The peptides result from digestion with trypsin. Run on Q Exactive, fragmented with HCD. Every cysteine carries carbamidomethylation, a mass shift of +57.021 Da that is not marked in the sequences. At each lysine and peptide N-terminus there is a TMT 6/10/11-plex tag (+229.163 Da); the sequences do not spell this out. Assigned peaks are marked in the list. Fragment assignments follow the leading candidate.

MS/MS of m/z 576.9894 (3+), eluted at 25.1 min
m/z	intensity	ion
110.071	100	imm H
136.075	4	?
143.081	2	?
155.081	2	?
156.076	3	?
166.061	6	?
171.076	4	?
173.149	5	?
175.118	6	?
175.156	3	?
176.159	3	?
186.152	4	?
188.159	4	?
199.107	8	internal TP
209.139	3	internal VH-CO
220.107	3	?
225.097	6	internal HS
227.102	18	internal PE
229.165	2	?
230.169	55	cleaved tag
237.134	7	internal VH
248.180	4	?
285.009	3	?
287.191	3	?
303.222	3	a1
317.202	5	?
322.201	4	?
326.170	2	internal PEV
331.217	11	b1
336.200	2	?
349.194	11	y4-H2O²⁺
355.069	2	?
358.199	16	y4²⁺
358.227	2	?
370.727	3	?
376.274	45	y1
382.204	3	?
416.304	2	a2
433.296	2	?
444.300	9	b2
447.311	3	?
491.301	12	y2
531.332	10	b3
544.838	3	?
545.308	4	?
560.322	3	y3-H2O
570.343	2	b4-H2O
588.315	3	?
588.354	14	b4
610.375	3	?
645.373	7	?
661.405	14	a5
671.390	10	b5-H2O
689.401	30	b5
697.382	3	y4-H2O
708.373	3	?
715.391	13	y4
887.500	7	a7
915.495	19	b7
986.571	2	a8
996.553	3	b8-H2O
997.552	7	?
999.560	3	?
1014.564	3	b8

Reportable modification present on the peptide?
Yes: deamidation on N11.

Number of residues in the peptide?
It contains 12 residues.

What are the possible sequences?
TLSGTPEVHSN(deam)K
Posterior probability: 0.99

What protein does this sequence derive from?
Collagen alpha-3(VI) chain (COL6A3, P12111), residues 626 to 637.